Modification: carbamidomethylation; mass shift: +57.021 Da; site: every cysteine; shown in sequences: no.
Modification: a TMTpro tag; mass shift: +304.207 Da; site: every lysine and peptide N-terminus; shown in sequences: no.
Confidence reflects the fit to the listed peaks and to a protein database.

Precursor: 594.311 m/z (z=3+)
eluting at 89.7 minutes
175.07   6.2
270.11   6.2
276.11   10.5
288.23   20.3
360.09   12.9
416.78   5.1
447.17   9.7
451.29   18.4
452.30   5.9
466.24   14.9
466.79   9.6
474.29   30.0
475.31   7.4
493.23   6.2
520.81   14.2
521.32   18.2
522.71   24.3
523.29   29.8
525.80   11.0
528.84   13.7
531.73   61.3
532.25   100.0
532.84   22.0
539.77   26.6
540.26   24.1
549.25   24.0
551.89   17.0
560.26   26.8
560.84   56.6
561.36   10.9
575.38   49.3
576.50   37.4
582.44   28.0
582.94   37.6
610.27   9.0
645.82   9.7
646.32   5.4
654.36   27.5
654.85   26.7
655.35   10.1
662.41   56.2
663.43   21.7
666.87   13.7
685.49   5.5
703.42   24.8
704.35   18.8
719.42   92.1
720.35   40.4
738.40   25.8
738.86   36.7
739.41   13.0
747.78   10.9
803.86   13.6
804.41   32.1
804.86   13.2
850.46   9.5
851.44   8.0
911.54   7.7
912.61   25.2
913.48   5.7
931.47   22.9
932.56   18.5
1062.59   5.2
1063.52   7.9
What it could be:
- EDLGPDFQTWLR	very high
Formula: C75[13C]7H122N18[15N]2O24
Monoisotopic mass: 1779.9116 Da
Matched intensity: 48%
Bonds covered: 9 of 11
Source protein: UTP--glucose-1-phosphate uridylyltransferase (KY5_3383c, A0A291Q9L7)
Position in protein: 286-297
Organism: Streptomyces formicae
Neutral mass: 1779.911 Da
Stretches of unproven order: E1-D2, P5-D6
Ion assignments:
175.07   6.2 = y_1
270.11   6.2 = ?
276.11   10.5 = ?
288.23   20.3 = y_2
360.09   12.9 = ?
416.78   5.1 = y_6-H2O²⁺
447.17   9.7 = ?
451.29   18.4 = ?
452.30   5.9 = ?
466.24   14.9 = b_6²⁺
466.79   9.6 = ?
474.29   30.0 = y_3
475.31   7.4 = y_3 13C
493.23   6.2 = ?
520.81   14.2 = ?
521.32   18.2 = a_2
522.71   24.3 = ?
523.29   29.8 = ?
525.80   11.0 = ?
528.84   13.7 = ?
531.73   61.3 = ?
532.25   100.0 = y_8²⁺
532.84   22.0 = ?
539.77   26.6 = b_7²⁺
540.26   24.1 = ?
549.25   24.0 = b_2
551.89   17.0 = ?
560.26   26.8 = y_9²⁺
560.84   56.6 = ?
561.36   10.9 = ?
575.38   49.3 = y_4
576.50   37.4 = ?
582.44   28.0 = ?
582.94   37.6 = ?
610.27   9.0 = ?
645.82   9.7 = ?
646.32   5.4 = ?
654.36   27.5 = b_9²⁺
654.85   26.7 = ?
655.35   10.1 = ?
662.41   56.2 = b_3
663.43   21.7 = b_3 13C
666.87   13.7 = ?
685.49   5.5 = y_5-H2O
703.42   24.8 = y_5
704.35   18.8 = ?
719.42   92.1 = b_4
720.35   40.4 = b_4 13C
738.40   25.8 = b_10-H2O²⁺
738.86   36.7 = ?
739.41   13.0 = ?
747.78   10.9 = ?
803.86   13.6 = b_11²⁺
804.41   32.1 = ?
804.86   13.2 = ?
850.46   9.5 = y_6
851.44   8.0 = ?
911.54   7.7 = ?
912.61   25.2 = ?
913.48   5.7 = ?
931.47   22.9 = b_6
932.56   18.5 = ?
1062.59   5.2 = y_8
1063.52   7.9 = ?

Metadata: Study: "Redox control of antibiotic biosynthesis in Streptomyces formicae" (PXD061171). Organism: Streptomyces formicae. The sample: material: whole-cell biomass; medium: SFM agar; time: 5 days growth. Digest: trypsin. Spectra were recorded on Orbitrap Eclipse using CID fragmentation. Fragments were measured at unit resolution, so match them within 0.5 m/z.